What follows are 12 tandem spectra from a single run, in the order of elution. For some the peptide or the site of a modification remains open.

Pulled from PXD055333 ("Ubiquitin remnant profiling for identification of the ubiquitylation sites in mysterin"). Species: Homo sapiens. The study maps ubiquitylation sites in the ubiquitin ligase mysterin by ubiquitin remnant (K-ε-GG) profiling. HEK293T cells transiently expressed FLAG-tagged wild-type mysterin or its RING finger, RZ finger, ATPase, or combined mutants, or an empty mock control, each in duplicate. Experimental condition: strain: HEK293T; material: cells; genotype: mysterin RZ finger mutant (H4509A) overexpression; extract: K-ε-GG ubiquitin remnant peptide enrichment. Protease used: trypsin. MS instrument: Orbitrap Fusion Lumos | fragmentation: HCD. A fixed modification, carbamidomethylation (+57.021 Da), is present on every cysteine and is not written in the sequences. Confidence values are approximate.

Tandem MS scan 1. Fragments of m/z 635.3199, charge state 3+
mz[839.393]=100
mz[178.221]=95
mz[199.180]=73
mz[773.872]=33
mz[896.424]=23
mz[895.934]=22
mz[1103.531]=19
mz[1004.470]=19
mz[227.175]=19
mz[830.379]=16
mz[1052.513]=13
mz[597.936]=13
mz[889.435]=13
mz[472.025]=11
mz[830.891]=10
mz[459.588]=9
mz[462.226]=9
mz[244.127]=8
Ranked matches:
1) IIMADKEVGNK[GG]EDAEK [85%]
Modified residues: a diglycine remnant of ubiquitin on K11
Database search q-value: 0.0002
From protein: BRCA1-A complex subunit RAP80 (UIMC1, Q96RL1)
Precursor neutral mass: 1902.938 Da
Order not shown by the fragments: A4-E7, G9-E12, D13-K16
Ion assignments:
462.226	y4
1004.470	y8
1103.531	y9
773.872	y13(2+)
839.393	y14(2+)
895.934	y15(2+)
227.175	b2
830.379	y14-H2O(2+)
830.891	y14-NH3(2+)
199.180	a2
244.127	int. DK

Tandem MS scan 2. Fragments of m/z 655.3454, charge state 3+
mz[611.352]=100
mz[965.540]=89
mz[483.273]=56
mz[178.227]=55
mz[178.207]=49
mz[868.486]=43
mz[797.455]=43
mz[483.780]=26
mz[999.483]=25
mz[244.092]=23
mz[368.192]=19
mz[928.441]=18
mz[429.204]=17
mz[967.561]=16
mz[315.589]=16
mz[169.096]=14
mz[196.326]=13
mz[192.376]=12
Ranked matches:
1) DQTK[GG]AQAAAPASVPAQAPK [90%]
Modified residues: a diglycine remnant of ubiquitin on K4
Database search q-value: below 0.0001
From protein: Large ribosomal subunit protein eL29 (RPL29, P47914)
Precursor neutral mass: 1963.014 Da
Order not shown by the fragments: D1-Q2, T3-A7, S12-V13, P14-K19
Ion assignments:
611.352	y6
797.455	y8
868.486	y9
965.540	y10
483.273	y10(2+)
244.092	b2
429.204	b7(2+)
928.441	b8
999.483	b9
169.096	int. AP
368.192	int. PAQA

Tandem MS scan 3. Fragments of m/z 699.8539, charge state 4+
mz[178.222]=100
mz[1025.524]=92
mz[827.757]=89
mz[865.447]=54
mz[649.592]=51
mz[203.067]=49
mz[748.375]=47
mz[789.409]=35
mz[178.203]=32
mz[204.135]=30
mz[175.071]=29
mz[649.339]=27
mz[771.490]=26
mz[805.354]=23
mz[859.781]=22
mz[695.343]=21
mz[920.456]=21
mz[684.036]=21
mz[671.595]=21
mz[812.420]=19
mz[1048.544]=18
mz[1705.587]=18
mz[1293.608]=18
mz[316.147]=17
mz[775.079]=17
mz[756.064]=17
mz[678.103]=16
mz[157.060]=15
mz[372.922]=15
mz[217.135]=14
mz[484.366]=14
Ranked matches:
1) SDLDTSKPLSEKPITHK[GG]VEEEDGK [85%]
Modified residues: a diglycine remnant of ubiquitin on K17
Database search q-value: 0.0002
From protein: Solute carrier family 12 member 2 (SLC12A2, P55011)
Precursor neutral mass: 2795.386 Da
Order not shown by the fragments: S1-D2, T5-K7, P8-L9, S10-E11, P13-K17, V18-D22, G23-K24
Ion assignments:
204.135	y2
805.354	y7
748.375	y12(2+)
812.420	y13(2+)
920.456	y15(2+)
1025.524	y17(2+)
789.409	y20(3+)
827.757	y21(3+)
865.447	y22(3+)
649.339	y22(4+)
203.067	b2
316.147	b3
175.071	a2
695.343	precursor-H2O(4+)
649.592	y22(4+) M+1

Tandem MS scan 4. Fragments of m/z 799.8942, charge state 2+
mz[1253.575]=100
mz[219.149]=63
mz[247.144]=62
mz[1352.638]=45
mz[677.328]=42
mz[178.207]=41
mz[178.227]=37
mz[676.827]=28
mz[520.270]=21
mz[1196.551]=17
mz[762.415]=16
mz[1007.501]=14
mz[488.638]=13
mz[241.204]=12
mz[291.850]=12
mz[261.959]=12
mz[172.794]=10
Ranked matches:
1) VFVGGDDFK[GG]SGQTK [90%]
Modified residues: a diglycine remnant of ubiquitin on K9
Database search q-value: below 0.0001
From protein: Inositol-3-phosphate synthase 1 (ISYNA1, Q9NPH2)
Precursor neutral mass: 1597.774 Da
Order not shown by the fragments: V1-F2, G5-F8, S10-K14
Ion assignments:
520.270	y5
762.415	y6
1196.551	y10
1253.575	y11
1352.638	y12
676.827	y12(2+)
247.144	b2
219.149	a2
677.328	y12(2+) M+1

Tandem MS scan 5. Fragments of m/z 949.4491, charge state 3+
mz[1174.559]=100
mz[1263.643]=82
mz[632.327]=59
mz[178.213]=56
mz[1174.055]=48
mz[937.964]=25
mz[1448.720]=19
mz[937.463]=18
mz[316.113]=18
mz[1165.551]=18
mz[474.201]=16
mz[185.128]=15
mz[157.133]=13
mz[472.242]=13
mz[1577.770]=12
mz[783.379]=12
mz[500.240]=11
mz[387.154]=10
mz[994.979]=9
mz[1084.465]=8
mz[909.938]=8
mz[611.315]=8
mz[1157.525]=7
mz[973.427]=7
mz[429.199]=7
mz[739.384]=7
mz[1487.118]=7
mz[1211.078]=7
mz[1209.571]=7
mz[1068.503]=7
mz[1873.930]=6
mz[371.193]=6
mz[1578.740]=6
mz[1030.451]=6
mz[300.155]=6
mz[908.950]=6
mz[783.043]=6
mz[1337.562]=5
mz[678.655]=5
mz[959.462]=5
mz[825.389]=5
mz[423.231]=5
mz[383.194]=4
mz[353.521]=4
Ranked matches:
1) LAEDAPNFDGPAAEGQPGQK[GG]QSTTFR [99%]
Modified residues: a diglycine remnant of ubiquitin on K20
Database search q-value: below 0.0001
From protein: Eukaryotic translation initiation factor 4 gamma 2 (EIF4G2, P78344)
Precursor neutral mass: 2845.325 Da
Order not shown by the fragments: L1-A2, E3-D4, P6-N7, P11-A13, G15-Q16, P17-K20, S22-T23, T24-R26
Ion assignments:
423.231	y3
611.315	y5
739.384	y6
1263.643	y10
632.327	y10(2+)
1448.720	y12
1577.770	y13
908.950	y16(2+)
1873.930	y17
937.463	y17(2+)
994.979	y18(2+)
1068.503	y19(2+)
1174.055	y21(2+)
1209.571	y22(2+)
185.128	b2
429.199	b4
500.240	b5
973.427	b9
1030.451	b10
1165.551	y21-NH3(2+)
157.133	a2
472.242	a5
316.113	int. AED
387.154	int. AEDA
474.201	int. PNFD
937.964	y17(2+) M+1
1174.559	y21(2+) M+1

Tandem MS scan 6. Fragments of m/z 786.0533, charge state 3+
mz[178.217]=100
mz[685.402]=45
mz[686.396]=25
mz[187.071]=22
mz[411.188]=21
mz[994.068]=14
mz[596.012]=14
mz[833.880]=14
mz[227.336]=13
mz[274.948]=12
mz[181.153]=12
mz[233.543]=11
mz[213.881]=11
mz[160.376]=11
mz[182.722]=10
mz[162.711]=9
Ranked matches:
1) [Gln->pyro-Glu]-QLGEVTEQTEGTAACIPQK[GG]AK [50%]
2) [Gln->pyro-Glu]-QLGEVTEQTEGTAACIPQKAK[GG] [10%]
Localization is not certain.
Precursor neutral mass: 2355.138 Da
Ion assignments for the first candidate:
685.402	y5
411.188	b4

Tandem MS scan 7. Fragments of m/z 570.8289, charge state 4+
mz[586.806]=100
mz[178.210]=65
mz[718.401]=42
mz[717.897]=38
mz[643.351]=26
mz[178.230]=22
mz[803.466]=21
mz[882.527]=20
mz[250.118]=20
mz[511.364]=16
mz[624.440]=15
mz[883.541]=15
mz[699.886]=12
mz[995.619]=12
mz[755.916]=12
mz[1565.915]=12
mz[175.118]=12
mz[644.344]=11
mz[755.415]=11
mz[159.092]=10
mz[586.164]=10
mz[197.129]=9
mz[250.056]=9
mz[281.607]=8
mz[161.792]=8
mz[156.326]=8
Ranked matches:
1) KGIVLLEELLPK[GG]GSKEEQR [50%]
2) KGIVLLEELLPKGSK[GG]EEQR [40%]
Localization is not certain.
From protein: Mitochondrial fission 1 protein (FIS1, Q9Y3D6)
Precursor neutral mass: 2279.286 Da
Ion assignments for the first candidate:
175.118	y1
586.806	y9(2+)
643.351	y10(2+)
699.886	y11(2+)
511.364	b5
624.440	b6
882.527	b8
995.619	b9
755.415	y12-H2O(2+)
755.916	y12-H2O(2+) M+1

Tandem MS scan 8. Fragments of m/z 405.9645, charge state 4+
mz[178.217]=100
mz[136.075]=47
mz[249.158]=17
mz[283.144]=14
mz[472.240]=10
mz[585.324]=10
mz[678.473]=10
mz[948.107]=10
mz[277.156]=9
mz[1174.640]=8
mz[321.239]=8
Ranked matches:
1) IYYFAAVAHLHMGK [60%]
Precursor neutral mass: 1619.829 Da
Ion assignments:
472.240	y4
585.324	y5
277.156	b2
249.158	a2
136.075	immonium Y

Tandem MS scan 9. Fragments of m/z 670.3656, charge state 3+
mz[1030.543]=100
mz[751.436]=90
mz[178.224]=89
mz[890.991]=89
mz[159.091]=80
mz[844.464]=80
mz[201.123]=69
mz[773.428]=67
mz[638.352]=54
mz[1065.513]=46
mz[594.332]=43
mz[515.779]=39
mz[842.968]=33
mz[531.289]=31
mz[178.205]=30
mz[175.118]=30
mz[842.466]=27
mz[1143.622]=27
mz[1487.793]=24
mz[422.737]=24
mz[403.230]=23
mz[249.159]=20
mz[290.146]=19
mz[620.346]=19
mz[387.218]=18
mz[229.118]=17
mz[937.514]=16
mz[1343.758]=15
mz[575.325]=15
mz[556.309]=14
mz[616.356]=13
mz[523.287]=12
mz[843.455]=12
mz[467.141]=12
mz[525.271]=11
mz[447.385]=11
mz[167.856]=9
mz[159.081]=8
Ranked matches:
1) DLPPVSGSIIWAK[GG]QIDR [99%]
Modified residues: a diglycine remnant of ubiquitin on K13
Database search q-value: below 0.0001
From protein: Cytoplasmic dynein 1 heavy chain 1 (DYNC1H1, Q14204)
Precursor neutral mass: 2008.075 Da
Order not shown by the fragments: D1-L2, P4-V5, S6-G7, S8-I9
Ion assignments:
175.118	y1
290.146	y2
403.230	y3
531.289	y4
773.428	y5
387.218	y5(2+)
844.464	y6
422.737	y6(2+)
1030.543	y7
515.779	y7(2+)
1143.622	y8
1343.758	y10
1487.793	y12
842.466	y14(2+)
890.991	y15(2+)
594.332	y15(3+)
229.118	b2
620.346	y9-NH3(2+)
201.123	a2
525.271	int. PPVSGS
159.091	immonium W
842.968	y14(2+) M+1

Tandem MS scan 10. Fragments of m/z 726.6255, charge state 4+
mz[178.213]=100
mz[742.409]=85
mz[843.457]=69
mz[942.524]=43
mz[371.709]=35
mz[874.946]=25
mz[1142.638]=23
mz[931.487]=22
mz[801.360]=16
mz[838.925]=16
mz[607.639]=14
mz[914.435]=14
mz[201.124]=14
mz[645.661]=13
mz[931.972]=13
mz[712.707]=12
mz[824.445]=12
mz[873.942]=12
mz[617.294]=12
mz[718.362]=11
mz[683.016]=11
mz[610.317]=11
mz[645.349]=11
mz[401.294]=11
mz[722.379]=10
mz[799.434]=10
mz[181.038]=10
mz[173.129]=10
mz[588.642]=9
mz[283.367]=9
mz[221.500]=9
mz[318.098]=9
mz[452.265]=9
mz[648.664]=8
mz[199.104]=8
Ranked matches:
1) K[GG]QDEWIKFDDDKVSIVTPEDILR [90%]
Modified residues: a diglycine remnant of ubiquitin on K1
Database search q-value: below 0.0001
From protein: Ubiquitin carboxyl-terminal hydrolase 14 (USP14, P54578)
Precursor neutral mass: 2902.473 Da
Order not shown by the fragments: K1-W5, F8-V13, S14-I15, E19-D20, I21-R23
Ion assignments:
401.294	y3
645.349	y5
742.409	y6
371.709	y6(2+)
843.457	y7
942.524	y8
1142.638	y10
931.487	y16(2+)
801.360	b5
914.435	b6
722.379	precursor-NH3(4+)
173.129	int. SI-CO
201.124	int. SI

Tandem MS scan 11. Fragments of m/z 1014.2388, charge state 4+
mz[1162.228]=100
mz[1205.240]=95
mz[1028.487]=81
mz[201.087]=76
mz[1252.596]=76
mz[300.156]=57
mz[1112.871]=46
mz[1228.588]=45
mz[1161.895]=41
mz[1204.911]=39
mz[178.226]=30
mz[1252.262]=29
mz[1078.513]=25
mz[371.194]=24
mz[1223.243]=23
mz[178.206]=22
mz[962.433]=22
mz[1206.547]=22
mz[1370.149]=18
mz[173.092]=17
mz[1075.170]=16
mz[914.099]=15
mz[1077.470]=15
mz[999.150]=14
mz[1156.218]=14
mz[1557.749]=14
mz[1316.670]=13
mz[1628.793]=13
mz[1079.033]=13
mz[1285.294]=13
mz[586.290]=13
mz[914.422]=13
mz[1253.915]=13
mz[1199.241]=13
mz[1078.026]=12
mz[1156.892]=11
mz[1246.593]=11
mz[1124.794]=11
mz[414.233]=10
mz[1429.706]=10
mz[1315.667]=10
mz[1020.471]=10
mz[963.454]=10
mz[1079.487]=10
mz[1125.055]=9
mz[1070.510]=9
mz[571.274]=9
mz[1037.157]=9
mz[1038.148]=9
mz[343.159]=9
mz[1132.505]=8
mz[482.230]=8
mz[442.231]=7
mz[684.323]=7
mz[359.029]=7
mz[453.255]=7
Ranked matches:
1) AEVAAEFLNDRVPNCNVVPHFNK[GG]IQDFNDTFYR [90%]
Modified residues: a diglycine remnant of ubiquitin on K23
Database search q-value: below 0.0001
From protein: NEDD8-activating enzyme E1 catalytic subunit (UBA3, Q8TBC4)
Precursor neutral mass: 4052.926 Da
Order not shown by the fragments: A1-E2, D10-V12, P13-V17, P19-Q25, F27-D29, T30-R33
Ion assignments:
586.290	y4
962.433	y7
1077.470	y8
1028.487	y15(2+)
1078.026	y16(2+)
1370.149	y21(2+)
1037.157	y24(3+)
1075.170	y25(3+)
1112.871	y26(3+)
1161.895	y27(3+)
1204.911	y28(3+)
1228.588	y29(3+)
1252.262	y30(3+)
1285.294	y31(3+)
201.087	b2
300.156	b3
371.194	b4
442.231	b5
571.274	b6
1315.667	b12
1156.892	b29(3+)
173.092	a2
414.233	a5
343.159	int. LND
1162.228	y27(3+) M+1
1205.240	y28(3+) M+1
1252.596	y30(3+) M+1
1316.670	b12 M+1

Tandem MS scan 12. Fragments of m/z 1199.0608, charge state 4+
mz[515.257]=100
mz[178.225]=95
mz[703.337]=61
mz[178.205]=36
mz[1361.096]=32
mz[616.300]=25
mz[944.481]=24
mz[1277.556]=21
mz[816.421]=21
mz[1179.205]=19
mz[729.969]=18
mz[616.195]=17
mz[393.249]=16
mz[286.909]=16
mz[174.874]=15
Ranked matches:
1) EWGNK[GG]PSDCVPYKDEELYDLPAPCTPLSLSCLQLSTPENR [40%]
2) EWGNKPSDCVPYK[GG]DEELYDLPAPCTPLSLSCLQLSTPENR [20%]
Localization is not certain.
Precursor neutral mass: 4792.214 Da
Ion assignments for the first candidate:
515.257	y4
616.300	y5
703.337	y6
816.421	y7
944.481	y8